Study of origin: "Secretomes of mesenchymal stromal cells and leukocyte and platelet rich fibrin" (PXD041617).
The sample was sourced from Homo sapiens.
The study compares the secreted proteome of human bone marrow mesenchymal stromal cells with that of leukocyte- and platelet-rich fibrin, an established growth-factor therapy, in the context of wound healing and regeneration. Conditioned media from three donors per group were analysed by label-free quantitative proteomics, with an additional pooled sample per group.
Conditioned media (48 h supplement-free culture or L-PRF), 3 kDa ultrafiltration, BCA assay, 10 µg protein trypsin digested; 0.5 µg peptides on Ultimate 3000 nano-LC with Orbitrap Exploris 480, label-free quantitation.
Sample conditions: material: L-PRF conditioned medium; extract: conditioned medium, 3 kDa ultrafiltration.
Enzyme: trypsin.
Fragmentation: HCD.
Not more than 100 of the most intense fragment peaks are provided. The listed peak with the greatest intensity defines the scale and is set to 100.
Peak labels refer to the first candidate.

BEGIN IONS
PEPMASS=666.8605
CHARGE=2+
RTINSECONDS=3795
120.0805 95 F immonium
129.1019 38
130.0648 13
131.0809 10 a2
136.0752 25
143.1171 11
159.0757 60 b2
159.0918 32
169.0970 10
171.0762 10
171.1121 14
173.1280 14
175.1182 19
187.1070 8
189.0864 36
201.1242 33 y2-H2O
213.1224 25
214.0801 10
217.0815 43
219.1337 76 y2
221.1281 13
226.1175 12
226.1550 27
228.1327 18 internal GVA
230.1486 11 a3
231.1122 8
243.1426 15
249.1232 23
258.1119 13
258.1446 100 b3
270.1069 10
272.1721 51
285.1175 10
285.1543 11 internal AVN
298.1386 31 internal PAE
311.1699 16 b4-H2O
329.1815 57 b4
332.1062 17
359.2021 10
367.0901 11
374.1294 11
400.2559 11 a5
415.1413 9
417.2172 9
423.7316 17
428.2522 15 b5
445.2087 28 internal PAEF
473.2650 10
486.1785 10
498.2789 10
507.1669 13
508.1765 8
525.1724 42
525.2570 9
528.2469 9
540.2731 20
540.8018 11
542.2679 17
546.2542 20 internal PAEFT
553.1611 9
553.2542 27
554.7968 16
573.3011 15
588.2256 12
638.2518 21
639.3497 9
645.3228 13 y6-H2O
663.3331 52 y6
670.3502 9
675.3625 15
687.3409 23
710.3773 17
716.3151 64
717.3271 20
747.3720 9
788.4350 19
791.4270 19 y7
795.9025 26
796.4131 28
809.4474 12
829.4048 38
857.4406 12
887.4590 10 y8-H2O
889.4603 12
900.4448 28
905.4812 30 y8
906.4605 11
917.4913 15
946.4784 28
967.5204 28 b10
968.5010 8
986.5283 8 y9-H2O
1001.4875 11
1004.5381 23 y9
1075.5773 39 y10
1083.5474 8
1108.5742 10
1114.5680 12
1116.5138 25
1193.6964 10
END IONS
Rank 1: TGVAVNKPAEFTV
Probability: 0.99
Modifications: none | Formula: C60H97N15O19 | Theoretical neutral mass: 1331.7085 Da | Share of listed intensity explained: 38% | Bond coverage: 8 of 12 | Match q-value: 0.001 | Species: Homo sapiens | Observed mass: 1331.706 Da | Termini: one end was not made by the enzyme | Order taken from the database: T1-G2, P8-E10, T12-V13